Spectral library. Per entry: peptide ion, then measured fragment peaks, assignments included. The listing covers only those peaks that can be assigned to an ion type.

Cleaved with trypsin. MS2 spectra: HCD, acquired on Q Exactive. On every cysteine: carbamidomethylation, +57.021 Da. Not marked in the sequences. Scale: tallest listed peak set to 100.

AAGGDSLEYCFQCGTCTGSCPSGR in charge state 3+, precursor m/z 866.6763
230.0772	9	internal GGD
232.1402	12	y2
276.1342	13	internal FQ
280.1112	14	internal CF-CO
301.0963	10	internal CGT-H2O
301.1140	13	internal AGGD
308.1063	10	internal CF
319.1067	13	internal CGT
319.1727	7	y3
324.1011	15	internal YC
372.1512	17	b5
399.1989	13	y4-NH3
416.2250	100	y4
435.1327	9	internal EYC-H2O
436.1644	17	internal CFQ
453.1429	7	internal EYC
459.1842	7	b6
554.2571	10	b7-H2O
559.2338	7	y5-NH3
572.2676	11	b7
576.2567	28	y5
663.2886	23	y6
683.2990	12	b8-H2O
701.3093	19	b8
705.2716	9	y13-H2O++
720.3090	81	y7
821.3568	59	y8
864.3732	10	b9
981.3880	58	y9
1024.4049	8	b10
1082.4377	17	y10
1121.4487	12	y11-H2O
1139.4573	44	y11
1281.4764	12	y12-H2O
1299.4895	42	y12
1410.5312	8	y13-NH3
1427.5399	7	y13
Conf.: very high, 99%